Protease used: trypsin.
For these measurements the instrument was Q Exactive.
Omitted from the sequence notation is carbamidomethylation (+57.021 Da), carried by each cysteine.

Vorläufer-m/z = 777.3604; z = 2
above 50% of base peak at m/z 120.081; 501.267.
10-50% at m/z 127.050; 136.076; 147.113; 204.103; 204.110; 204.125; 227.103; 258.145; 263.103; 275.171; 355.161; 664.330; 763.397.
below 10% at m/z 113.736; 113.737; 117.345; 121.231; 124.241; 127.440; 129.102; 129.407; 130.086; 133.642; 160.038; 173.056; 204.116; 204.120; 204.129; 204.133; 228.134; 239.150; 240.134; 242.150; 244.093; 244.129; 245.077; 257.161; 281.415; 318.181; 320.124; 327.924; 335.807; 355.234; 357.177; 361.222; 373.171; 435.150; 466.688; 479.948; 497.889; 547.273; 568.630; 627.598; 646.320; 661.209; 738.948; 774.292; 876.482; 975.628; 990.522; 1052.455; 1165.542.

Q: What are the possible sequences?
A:
  GDFDENLVYPEQK (firm)

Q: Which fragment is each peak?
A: imm(F) at 120.08, y1-18 at 129.10, y1-17 at 130.09, imm(Y) at 136.08, y1 at 147.11, b2 at 173.06, internal-PE at 227.10, internal-NL at 228.13, internal-EN at 244.09, internal-DE at 245.08, y2-18 at 257.16, y2-17 at 258.15, internal-DF at 263.10, y2 at 275.17, b3 at 320.12, internal-PEQ at 355.16, internal-ENL at 357.18, b4 at 435.15, y4 at 501.27, y5-18 at 646.32, b6-17 at 661.21, y5 at 664.33, y6 at 763.40, b7-17 at 774.29, y7 at 876.48, y8 at 990.52

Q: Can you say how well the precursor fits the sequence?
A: Theoretical m/z 777.3596; mass error +1.1 ppm.